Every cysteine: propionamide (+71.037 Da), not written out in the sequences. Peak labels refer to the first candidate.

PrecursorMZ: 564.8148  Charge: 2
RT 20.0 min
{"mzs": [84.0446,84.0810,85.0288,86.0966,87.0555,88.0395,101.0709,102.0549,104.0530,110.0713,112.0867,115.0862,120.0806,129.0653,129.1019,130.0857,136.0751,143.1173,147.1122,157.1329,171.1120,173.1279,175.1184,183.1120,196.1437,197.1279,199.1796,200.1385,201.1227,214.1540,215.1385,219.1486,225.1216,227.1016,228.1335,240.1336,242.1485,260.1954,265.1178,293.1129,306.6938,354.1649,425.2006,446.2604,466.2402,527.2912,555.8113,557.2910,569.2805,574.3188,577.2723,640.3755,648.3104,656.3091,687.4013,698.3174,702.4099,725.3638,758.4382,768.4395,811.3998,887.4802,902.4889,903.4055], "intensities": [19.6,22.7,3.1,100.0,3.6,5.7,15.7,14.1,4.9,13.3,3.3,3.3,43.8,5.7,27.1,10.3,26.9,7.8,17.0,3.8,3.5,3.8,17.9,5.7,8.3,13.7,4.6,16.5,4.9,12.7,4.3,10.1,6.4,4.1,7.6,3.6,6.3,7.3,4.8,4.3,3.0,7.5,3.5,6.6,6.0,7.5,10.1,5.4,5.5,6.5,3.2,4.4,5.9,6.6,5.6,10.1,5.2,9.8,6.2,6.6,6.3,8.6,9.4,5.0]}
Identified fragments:
| m/z | ion |
|---|---|
| 147.11 | y1 |
| 260.20 | y2 |
| 446.26 | y4 |
| 574.32 | y5 |
| 687.40 | y6 |
| 758.44 | y7 |
| 887.48 | y8 |
| 242.15 | b2 |
| 129.10 | y1-H2O |
| 130.09 | y1-NH3 |
| 557.29 | y5-NH3 |
| 225.12 | b2-NH3 |
| 354.16 | b3-NH3 |
| 425.20 | b4-NH3 |
| 101.07 | a1 |
| 214.15 | a2 |
| 555.81 | p-H2O^2 |
| 84.04 | Imm-E-H2O |
| 84.08 | Imm-K-NH3 |
| 86.10 | Imm-L/I |
| 102.05 | Imm-E |
Sequences that fit:
- QIEALQGELK | very high
Elemental formula: C49H85N13O17; Monoisotopic mass: 1127.6186 Da; Matched intensity: 49%; Bond coverage: 7 of 9; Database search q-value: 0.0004; Measured neutral mass: 1127.615 Da; Order not fixed by the main ion series: Q1-I2, G7-E8
Probably mixed in: LREQLQLLEEQHR, charge 3, m/z 564.64; its peaks: y1 175.12, b4 527.29, y4 569.28, b5 640.38, y5 698.32, y6 811.40

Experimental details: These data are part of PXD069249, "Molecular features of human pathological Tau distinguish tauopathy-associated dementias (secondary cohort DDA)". The origin of the sample is Homo sapiens. The proteins underwent trypsin digestion. How were the spectra acquired? On Q Exactive HF, using HCD.